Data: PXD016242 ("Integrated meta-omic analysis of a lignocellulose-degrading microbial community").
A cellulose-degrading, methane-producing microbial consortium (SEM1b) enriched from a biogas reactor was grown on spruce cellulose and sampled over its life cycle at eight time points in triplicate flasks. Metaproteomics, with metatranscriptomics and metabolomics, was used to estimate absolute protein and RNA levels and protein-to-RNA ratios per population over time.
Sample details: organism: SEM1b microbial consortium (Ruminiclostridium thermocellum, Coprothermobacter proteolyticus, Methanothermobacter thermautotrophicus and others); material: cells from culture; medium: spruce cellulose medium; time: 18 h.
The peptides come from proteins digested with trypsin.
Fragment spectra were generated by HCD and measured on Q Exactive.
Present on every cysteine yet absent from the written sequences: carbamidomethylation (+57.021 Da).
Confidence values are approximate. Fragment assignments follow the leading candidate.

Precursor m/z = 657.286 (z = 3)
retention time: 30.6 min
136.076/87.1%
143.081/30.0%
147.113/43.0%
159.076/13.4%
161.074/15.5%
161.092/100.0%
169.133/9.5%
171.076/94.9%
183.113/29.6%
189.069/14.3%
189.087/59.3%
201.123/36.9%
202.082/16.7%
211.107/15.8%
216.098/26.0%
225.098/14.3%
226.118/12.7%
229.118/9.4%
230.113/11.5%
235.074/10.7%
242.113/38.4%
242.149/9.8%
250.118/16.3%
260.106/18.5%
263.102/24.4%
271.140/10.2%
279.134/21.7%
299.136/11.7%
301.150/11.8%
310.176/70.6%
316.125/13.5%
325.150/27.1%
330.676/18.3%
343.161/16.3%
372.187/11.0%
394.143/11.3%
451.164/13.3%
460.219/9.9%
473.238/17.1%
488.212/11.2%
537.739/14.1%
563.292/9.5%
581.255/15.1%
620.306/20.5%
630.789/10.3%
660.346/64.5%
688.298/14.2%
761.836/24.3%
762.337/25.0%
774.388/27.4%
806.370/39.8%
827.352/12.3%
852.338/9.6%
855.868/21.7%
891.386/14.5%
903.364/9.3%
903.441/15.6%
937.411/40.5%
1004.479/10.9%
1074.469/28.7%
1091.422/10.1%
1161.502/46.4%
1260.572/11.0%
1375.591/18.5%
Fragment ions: 147.113 (y1); 310.176 (y2); 473.238 (y3); 620.306 (y4); 806.370 (y6); 937.411 (y7); 1074.469 (y8); 537.739 (y8 2+); 1161.502 (y9); 581.255 (y9 2+); 1260.572 (y10); 630.789 (y10 2+); 1375.591 (y11); 688.298 (y11 2+); 761.836 (y12 2+); 827.352 (y13 2+); 855.868 (y14 2+); 891.386 (y15 2+); 189.087 (b2); 171.076 (b2-H2O); 242.113 (b3-H2O); 299.136 (b4-H2O); 903.364 (b16-H2O 2+); 161.092 (a2); 159.076 (internal SA); 161.074 (internal GM-CO); 189.069 (internal GM); 216.098 (internal SAG); 225.098 (internal SH); 260.106 (internal AGM); 263.102 (internal FD); 394.143 (internal MFD); 451.164 (internal GMFD); 136.076 (Imm-Y); 762.337 (y12 2+ isotope)
First choice: TSAGMFDVSHMGEFYYK (confidence 99%)
Formula: C89H124N20O27S2
Monoisotopic mass: 1968.8386 Da
Intensity explained: 67%
Bond coverage: 14 of 16
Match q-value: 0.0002
Residues whose order the peaks leave open: T1-S2, G12-E13